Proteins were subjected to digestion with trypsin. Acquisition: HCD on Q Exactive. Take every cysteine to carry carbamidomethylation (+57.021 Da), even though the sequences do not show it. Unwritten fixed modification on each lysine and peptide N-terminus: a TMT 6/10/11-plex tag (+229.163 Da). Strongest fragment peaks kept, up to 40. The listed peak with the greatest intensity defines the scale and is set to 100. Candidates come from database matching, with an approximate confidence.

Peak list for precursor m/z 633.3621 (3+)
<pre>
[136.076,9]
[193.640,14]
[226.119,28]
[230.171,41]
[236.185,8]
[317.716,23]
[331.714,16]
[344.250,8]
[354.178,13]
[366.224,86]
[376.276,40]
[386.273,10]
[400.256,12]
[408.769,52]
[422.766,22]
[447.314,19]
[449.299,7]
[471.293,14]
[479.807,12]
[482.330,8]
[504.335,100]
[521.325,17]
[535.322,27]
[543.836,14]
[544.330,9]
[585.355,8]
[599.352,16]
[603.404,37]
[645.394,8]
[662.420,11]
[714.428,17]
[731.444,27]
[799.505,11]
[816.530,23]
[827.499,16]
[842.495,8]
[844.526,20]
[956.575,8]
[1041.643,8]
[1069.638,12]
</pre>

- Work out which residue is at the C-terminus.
  K, lysine.

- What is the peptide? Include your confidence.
  RLYS(ph)LPQQVGAK (confident, 99%)

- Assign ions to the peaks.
  376.276 is y1 +K | 447.314 is y2 +A | 504.335 is y3 +G | 603.404 is y4 +V | 956.575 is y7 +PQQ | 386.273 is b1 +R | 193.640 is b1++ | 662.420 is b3 +LY | 331.714 is b3++ | 842.495 is y6-NH3 | 482.330 is b2-NH3 | 645.394 is b3-NH3 | 731.444 is b4-H3PO4 | 366.224 is b4-H3PO4++ | 844.526 is b5-H3PO4 | 422.766 is b5-H3PO4++ | 471.293 is b6-H3PO4++ | 599.352 is b8-H3PO4++ | 226.119 is int(PQ) | 354.178 is int(PQQ) | 136.076 is imm. Y | 230.171 is tag ion

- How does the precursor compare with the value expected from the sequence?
  From the calculated m/z, 633.3604, an error of +2.8 ppm follows.

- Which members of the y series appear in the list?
  y1, y2, y3, y4 and y7.

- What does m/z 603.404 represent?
  m/z: 603.404 | Ion: y4 | Description: the last 4 residues (VGAK), charge 1+

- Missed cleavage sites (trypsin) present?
  The sequence shows 1: after R1.